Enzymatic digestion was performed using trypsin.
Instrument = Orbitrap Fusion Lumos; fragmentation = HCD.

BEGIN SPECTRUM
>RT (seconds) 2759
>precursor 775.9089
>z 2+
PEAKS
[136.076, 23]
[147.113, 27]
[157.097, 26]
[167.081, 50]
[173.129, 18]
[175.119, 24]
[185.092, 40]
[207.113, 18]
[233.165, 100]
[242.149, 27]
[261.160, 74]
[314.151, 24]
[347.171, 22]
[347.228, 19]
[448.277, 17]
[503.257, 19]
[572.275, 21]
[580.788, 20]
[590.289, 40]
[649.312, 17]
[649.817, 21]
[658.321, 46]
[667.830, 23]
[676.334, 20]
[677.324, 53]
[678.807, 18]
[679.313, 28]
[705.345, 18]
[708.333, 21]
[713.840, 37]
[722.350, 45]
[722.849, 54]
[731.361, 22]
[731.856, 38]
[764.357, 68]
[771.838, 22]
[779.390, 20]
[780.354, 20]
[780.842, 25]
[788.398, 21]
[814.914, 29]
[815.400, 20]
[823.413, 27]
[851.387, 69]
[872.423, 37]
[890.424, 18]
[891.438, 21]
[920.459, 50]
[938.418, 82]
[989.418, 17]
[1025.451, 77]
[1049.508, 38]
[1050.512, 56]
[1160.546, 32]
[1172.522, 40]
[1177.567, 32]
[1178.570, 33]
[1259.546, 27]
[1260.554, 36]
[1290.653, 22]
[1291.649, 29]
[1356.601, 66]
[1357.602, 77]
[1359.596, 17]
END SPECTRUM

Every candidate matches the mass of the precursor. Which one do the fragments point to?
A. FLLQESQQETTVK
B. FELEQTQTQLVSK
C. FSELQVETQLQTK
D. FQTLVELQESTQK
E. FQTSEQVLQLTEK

Option A. The number of matched b and y ions is 8 for A, 1 for B, 1 for C, 1 for D and 1 for E.

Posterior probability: 0.99
Peak identities: {"147.113": "y1", "233.165": "a2", "261.160": "b2", "347.228": "y3", "448.277": "y4", "920.459": "y8", "1049.508": "y9", "1160.546": "y10-NH3", "1177.567": "y10", "1178.570": "y10 isotope", "1290.653": "y11", "1291.649": "y11 isotope"}